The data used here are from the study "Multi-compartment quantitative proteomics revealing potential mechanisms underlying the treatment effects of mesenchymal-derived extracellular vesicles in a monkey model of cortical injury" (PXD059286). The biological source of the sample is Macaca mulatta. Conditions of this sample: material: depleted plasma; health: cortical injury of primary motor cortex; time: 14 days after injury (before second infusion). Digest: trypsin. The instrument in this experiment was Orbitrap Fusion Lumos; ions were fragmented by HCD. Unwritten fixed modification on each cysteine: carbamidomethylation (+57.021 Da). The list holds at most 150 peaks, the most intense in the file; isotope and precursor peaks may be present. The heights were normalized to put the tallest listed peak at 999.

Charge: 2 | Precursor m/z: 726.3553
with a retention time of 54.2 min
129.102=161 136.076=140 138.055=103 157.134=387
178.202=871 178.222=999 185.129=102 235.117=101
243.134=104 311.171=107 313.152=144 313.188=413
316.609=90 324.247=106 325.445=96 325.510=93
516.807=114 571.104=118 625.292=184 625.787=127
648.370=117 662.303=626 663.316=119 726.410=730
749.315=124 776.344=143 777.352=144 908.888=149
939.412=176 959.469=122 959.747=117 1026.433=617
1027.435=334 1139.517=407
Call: AIQLSYNPDESSK - firm
Modifications: none
Molecular formula: C62H98N16O24
Calculated mass: 1450.6940 Da
Bond coverage: 6 of 12
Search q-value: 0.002
Neutral mass: 1450.696 Da
Order not shown by the fragments: A1-I2, P8-K13
Assignments:
| m/z | ion |
|---|---|
| 129.102 | y1-H2O |
| 136.076 | imm Y |
| 157.134 | a2 |
| 185.129 | b2 |
| 313.188 | b3 |
| 625.292 | y11-H2O++ |
| 662.303 | y6 |
| 776.344 | y7 |
| 777.352 | y7 iso1 |
| 939.412 | y8 |
| 1026.433 | y9 |
| 1027.435 | y9 iso1 |
| 1139.517 | y10 |